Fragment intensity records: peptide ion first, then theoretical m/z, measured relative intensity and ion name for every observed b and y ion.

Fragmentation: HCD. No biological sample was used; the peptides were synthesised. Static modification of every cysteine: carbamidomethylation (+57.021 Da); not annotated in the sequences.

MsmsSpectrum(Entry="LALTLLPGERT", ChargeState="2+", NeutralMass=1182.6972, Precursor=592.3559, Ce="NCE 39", msms=[(185.128, 36, "b2"), (276.167, 8, "y2"), (280.145, 4, "y5²⁺"), (298.213, 9, "b3"), (399.260, 11, "b4"), (462.231, 4, "y4"), (512.344, 2, "b5"), (559.283, 100, "y5"), (672.367, 34, "y6"), (785.452, 33, "y7"), (886.499, 33, "y8"), (999.583, 11, "y9"), (1070.620, 5, "y10")])

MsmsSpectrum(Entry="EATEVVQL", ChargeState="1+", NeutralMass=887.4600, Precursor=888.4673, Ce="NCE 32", msms=[(201.087, 10, "b2"), (260.160, 28, "y2"), (302.135, 36, "b3"), (359.229, 14, "y3"), (431.177, 90, "b4"), (530.246, 100, "b5"), (629.314, 18, "b6")])

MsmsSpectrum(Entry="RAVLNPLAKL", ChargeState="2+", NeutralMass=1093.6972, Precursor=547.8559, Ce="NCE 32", msms=[(132.102, 1, "y1"), (260.197, 32, "y2"), (277.674, 7, "b5²⁺"), (326.200, 21, "b6²⁺"), (327.214, 3, "b3"), (331.234, 11, "y3"), (382.742, 6, "b7²⁺"), (418.261, 2, "b8²⁺"), (440.298, 6, "b4"), (541.371, 5, "y5"), (554.341, 100, "b5"), (651.394, 2, "b6"), (764.478, 38, "b7"), (835.515, 73, "b8"), (963.610, 1, "b9")])

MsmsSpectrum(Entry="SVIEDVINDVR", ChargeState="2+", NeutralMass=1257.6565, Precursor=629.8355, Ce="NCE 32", msms=[(175.119, 12, "y1"), (187.108, 69, "b2"), (274.187, 65, "y2"), (300.192, 18, "b3"), (389.214, 7, "y3"), (429.234, 11, "b4"), (503.257, 30, "y4"), (536.785, 2, "y9²⁺"), (544.261, 7, "b5"), (616.341, 62, "y5"), (643.330, 2, "b6"), (715.410, 44, "y6"), (830.437, 100, "y7"), (959.479, 100, "y8"), (1072.563, 51, "y9")])

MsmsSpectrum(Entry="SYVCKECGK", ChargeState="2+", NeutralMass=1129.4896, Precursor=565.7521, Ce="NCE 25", msms=[(147.113, 8, "y1"), (204.134, 10, "y2"), (251.103, 87, "b2"), (350.171, 20, "b3"), (364.165, 17, "y3"), (391.170, 16, "y6²⁺"), (440.704, 100, "y7²⁺"), (493.208, 16, "y4"), (510.202, 5, "b4"), (522.236, 26, "y8²⁺"), (621.302, 24, "y5"), (638.297, 2, "b5"), (767.339, 8, "b6"), (781.333, 89, "y6"), (880.402, 76, "y7"), (927.370, 5, "b7"), (984.391, 4, "b8")])

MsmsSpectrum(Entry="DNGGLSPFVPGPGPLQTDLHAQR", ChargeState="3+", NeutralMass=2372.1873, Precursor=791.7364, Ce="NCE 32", msms=[(175.119, 4, "y1"), (230.077, 6, "b2"), (287.099, 3, "b3"), (303.178, 3, "y2"), (344.120, 9, "b4"), (374.215, 5, "y3"), (457.204, 2, "b5"), (511.274, 6, "y4"), (544.236, 3, "b6"), (589.817, 6, "y10²⁺"), (618.328, 3, "y11²⁺"), (624.358, 13, "y5"), (666.855, 35, "y12²⁺"), (695.365, 13, "y13²⁺"), (739.385, 4, "y6"), (743.892, 100, "y14²⁺"), (793.426, 8, "y15²⁺"), (840.432, 9, "y7"), (915.487, 3, "y17²⁺"), (968.491, 7, "y8"), (1081.575, 2, "y9"), (1178.628, 8, "y10"), (1235.649, 4, "y11"), (1332.702, 4, "y12"), (1389.723, 4, "y13"), (1486.776, 22, "y14")])

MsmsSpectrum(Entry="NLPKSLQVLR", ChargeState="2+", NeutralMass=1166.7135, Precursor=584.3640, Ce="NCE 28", msms=[(175.119, 2, "y1"), (228.134, 9, "b2"), (325.187, 2, "b3"), (422.274, 3, "y7²⁺"), (470.801, 100, "y8²⁺"), (515.330, 2, "y4"), (527.343, 6, "y9²⁺"), (628.414, 3, "y5"), (715.446, 15, "y6"), (843.541, 5, "y7"), (940.594, 42, "y8")])